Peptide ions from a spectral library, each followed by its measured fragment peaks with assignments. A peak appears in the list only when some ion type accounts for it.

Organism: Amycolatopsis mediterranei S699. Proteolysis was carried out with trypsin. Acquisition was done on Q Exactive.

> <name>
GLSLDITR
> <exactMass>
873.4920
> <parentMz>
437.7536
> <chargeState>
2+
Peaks
[74.060, 5.8] immonium T
[86.097, 90.6] immonium L/I
[88.040, 1.7] immonium D
[112.087, 1.3] immonium R-NH3
[143.118, 100.0] a2
[158.091, 2.1] y1-NH3
[171.112, 27.4] b2
[173.128, 24.7] internal LS-CO
[175.119, 16.3] y1
[201.123, 10.6] internal LS
[240.134, 9.4] b3-H2O
[258.143, 10.0] b3
[259.140, 5.8] y2-NH3
[276.165, 6.3] y2
[316.149, 5.1] internal SLD
[389.249, 22.5] y3
[428.746, 5.5] p-H2O^2+
[487.253, 2.0] y4-NH3
[504.276, 52.0] y4
[617.359, 18.3] y5
[704.393, 65.2] y6
Confidence: 99%

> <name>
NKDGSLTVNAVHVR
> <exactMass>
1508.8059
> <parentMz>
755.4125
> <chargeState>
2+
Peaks
[175.119, 18.7] y1
[225.134, 7.1] b2-H2O
[226.118, 41.9] b2-NH3
[243.145, 23.1] b2
[244.128, 2.3] internal KD
[274.187, 8.7] y2
[340.163, 9.4] b3-H2O
[341.146, 9.4] b3-NH3
[358.172, 28.7] b3
[398.168, 3.2] b4-NH3
[411.246, 24.2] y3
[484.216, 3.0] b5-H2O
[502.226, 8.1] b5
[510.315, 11.6] y4
[576.825, 2.7] y11^2+
[581.353, 10.8] y5
[587.312, 2.8] a6
[615.314, 8.8] b6
[634.333, 5.7] y12^2+
[689.378, 3.4] y13-H2O^2+
[695.394, 37.0] y6
[698.387, 31.2] y13^2+
[716.360, 3.7] b7
[746.399, 28.3] p-H2O^2+
[746.896, 47.2] p-NH3^2+
[794.461, 35.7] y7
[815.422, 3.3] b8
[878.490, 3.2] y8-NH3
[895.510, 69.5] y8
[1008.592, 31.4] y9
[1095.624, 21.4] y10
[1099.578, 3.3] b11
[1152.649, 70.9] y11
[1236.637, 2.4] b12
[1249.655, 5.6] y12-H2O
[1250.651, 8.7] y12-NH3
[1267.674, 100.0] y12
Confidence: 99%